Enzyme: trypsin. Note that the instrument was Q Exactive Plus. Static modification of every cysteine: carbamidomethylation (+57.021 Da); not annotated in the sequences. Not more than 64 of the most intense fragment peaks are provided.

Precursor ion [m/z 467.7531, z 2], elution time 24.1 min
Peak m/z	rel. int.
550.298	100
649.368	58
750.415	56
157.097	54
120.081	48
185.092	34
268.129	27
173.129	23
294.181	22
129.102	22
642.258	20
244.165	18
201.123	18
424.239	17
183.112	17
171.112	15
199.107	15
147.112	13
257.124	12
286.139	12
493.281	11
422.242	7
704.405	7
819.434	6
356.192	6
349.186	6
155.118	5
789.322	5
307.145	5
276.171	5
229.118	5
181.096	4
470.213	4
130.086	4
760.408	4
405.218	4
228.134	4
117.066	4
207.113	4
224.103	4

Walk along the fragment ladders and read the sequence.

The neutral mass calculated from the precursor m/z 467.7531 and charge 2+ is 933.492 Da.

y series | from C-terminus | start H2O + H+ (19.018):
y1 147.112: +128.094 = K
y2 294.181: +147.069 = F
y3 422.242: +128.061 = Q
y4 493.281: +71.039 = A
y5 550.298: +57.017 = G
y6 649.368: +99.070 = V
y7 750.415: +101.047 = T
Remainder from the last y ion to MH+: 184.08 = a gap that may be P + S (this step gives no order)

b ions in order from the N-terminus, measured from a proton (1.007):
b2 185.092: +184.085 = a gap that may be P + S (this step gives no order)
b3 286.139: +101.047 = T

Result: (184.085 Da)TVGAQFK, incomplete where a mass is shown.

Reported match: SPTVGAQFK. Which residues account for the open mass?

- SP: calculated 184.085, observed 184.085
The whole peptide comes to 933.492 Da, against 933.492 measured.

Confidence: 0.99
What each peak is:
m/z 120.08: F immonium
m/z 129.10: y1-H2O
m/z 130.09: y1-NH3
m/z 147.11: y1
m/z 157.10: a2
m/z 171.11: int(PT-CO)
m/z 173.13: int(TV-CO)
m/z 181.10: int(PT-H2O)
m/z 183.11: int(TV-H2O)
m/z 185.09: b2
m/z 199.11: int(PT)
m/z 201.12: int(TV)
m/z 228.13: int(VGA)
m/z 257.12: int(GAQ)
m/z 268.13: b3-H2O
m/z 276.17: y2-H2O
m/z 286.14: b3
m/z 294.18: y2
m/z 356.19: int(VGAQ)
m/z 405.22: y3-NH3
m/z 422.24: y3
m/z 424.24: y8 2+
m/z 493.28: y4
m/z 550.30: y5
m/z 649.37: y6
m/z 750.42: y7